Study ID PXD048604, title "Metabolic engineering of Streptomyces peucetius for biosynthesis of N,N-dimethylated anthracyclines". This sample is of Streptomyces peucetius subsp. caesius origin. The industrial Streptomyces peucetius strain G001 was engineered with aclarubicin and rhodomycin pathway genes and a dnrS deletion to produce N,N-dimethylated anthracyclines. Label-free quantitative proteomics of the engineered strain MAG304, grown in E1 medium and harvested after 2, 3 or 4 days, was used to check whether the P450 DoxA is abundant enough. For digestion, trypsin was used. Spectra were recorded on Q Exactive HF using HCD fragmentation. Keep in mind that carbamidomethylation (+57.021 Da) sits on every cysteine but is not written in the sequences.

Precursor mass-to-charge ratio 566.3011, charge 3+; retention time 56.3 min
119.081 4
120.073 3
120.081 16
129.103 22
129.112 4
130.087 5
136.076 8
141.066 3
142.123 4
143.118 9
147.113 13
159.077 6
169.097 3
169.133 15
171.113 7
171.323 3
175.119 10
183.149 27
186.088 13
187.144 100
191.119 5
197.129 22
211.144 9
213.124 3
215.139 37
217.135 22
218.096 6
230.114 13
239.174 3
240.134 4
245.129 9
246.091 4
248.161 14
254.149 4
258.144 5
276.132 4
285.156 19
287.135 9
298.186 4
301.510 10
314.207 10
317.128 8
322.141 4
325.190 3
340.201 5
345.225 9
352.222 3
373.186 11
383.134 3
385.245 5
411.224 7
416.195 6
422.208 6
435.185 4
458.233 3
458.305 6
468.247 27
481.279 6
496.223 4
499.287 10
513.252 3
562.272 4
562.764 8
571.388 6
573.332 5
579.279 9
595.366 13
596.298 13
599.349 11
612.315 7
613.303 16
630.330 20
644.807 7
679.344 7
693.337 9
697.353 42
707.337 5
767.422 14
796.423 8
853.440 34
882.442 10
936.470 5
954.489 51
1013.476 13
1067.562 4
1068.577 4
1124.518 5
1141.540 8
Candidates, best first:
  TLVANMITGVTQGYTK, 0.90
Modifications: none
Chemical formula: C74H125N19O24S
From protein: Large ribosomal subunit protein uL6 (rplF, A0ABY6IA43)
Organism: Streptomyces peucetius
Observed mass: 1695.881 Da
Residues the ladder does not order: T1-L2
Interpreted peaks: 129.103: y1-H2O; 130.087: y1-NH3; 136.076: imm(Y); 141.066: internal TG-H2O; 143.118: internal VA-CO; 147.113: y1; 159.077: internal TG; 171.113: internal VA; 186.088: internal AN; 187.144: a2; 197.129: b2-H2O; 215.139: b2; 218.096: internal NM-CO; 230.114: internal TQ; 240.134: internal TGV-H2O; 246.091: internal NM; 248.161: y2; 258.144: internal TGV; 285.156: internal VAN; 287.135: internal TQG; 314.207: b3; 317.128: internal ANM; 322.141: internal GYT; 385.245: b4; 411.224: y3; 416.195: internal VANM; 468.247: y4; 481.279: b5-H2O; 499.287: b5; 579.279: y5-NH3; 596.298: y5; 612.315: b6-H2O; 613.303: b6-NH3; 630.330: b6; 679.344: y6-H2O; 697.353: y6; 796.423: y7; 853.440: y8; 936.470: y9-H2O; 954.489: y9; 1067.562: y10